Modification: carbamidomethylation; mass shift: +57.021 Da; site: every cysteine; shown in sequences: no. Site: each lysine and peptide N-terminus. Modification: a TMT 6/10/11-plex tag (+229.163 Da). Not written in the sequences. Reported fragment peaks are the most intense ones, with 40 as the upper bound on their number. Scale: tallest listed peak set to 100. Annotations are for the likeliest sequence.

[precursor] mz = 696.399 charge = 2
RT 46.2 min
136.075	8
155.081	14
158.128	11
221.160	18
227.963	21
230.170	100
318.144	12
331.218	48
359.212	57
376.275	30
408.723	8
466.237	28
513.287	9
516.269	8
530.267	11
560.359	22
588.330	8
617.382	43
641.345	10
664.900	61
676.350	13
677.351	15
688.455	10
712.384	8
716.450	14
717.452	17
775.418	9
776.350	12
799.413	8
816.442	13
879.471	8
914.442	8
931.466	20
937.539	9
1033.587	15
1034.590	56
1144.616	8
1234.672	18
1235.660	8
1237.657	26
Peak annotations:
m/z 376.275: y1
m/z 560.359: y3
m/z 617.382: y4
m/z 716.450: y5
m/z 1033.587: y8
m/z 359.212: b1
m/z 513.287: b3
m/z 676.350: b4
m/z 775.418: b5
m/z 331.218: a1
m/z 318.144: internal PGY
m/z 136.075: immonium Y
m/z 230.170: whole tag
Peptide call: EPGYVGPSK (firm, 99%)
PTMs: only the fixed ones | Elemental formula: C58[13C]8H104N12[15N]2O18 | Calculated mass: 1390.7862 Da | Bonds covered: 6 of 8 | Protein match: Protein 4.1 homolog (cora, Q9V8R9) | Species: Drosophila melanogaster | Measured neutral mass: 1390.783 Da | Order not shown by the fragments: P2-G3, P7-S8

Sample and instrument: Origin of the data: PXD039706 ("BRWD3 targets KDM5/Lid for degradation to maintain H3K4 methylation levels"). The sample derives from Drosophila melanogaster. Sample details: material: embryos; time: 18-24 h after egg laying; extract: anti-HA immunoprecipitation; mixed conditions: BRWD3-HA IP and Oregon-R control IP, 3 replicates each. Digestion: trypsin. Precursors were fragmented using HCD; instrument: Orbitrap Fusion.